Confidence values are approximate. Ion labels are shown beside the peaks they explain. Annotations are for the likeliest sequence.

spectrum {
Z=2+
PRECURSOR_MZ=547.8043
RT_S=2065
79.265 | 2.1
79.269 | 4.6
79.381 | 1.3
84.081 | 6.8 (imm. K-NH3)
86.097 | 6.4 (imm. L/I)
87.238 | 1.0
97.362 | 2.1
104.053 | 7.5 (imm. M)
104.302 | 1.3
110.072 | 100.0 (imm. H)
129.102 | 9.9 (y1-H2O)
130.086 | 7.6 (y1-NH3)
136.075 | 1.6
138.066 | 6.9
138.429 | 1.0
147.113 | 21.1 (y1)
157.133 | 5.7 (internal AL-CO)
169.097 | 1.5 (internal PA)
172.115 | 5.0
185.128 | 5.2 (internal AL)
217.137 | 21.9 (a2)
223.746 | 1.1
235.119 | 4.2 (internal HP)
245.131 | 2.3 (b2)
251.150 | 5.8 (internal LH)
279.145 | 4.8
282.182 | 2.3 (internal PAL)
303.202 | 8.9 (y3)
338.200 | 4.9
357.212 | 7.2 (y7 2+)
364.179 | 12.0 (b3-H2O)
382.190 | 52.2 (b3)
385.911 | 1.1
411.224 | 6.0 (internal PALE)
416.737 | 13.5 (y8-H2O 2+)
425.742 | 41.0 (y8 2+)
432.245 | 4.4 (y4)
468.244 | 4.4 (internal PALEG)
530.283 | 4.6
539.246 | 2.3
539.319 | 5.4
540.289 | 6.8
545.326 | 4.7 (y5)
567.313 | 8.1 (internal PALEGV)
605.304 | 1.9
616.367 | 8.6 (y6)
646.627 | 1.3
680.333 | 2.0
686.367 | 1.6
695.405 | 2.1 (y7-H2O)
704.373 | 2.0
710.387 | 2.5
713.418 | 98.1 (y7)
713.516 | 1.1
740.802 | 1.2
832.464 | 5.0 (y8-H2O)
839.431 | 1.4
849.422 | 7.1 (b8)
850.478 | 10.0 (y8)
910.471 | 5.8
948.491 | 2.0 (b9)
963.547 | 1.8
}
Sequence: MLHPALEGVK
Certainty: 99%
Competing matches: none close
Modified residues: none; Chemical formula: C49H83N13O13S; Calculated monoisotopic mass: 1093.5954 Da; Precursor error: -1.2 ppm; Species: Paracoccus denitrificans; Residues the ladder does not order: M1-L2

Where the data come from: Sample: Paracoccus denitrificans SD1. Experimental condition: material: cells. Protein cleavage by trypsin. The mass spectrometer used was Orbitrap Exploris 480, with HCD as the fragmentation method.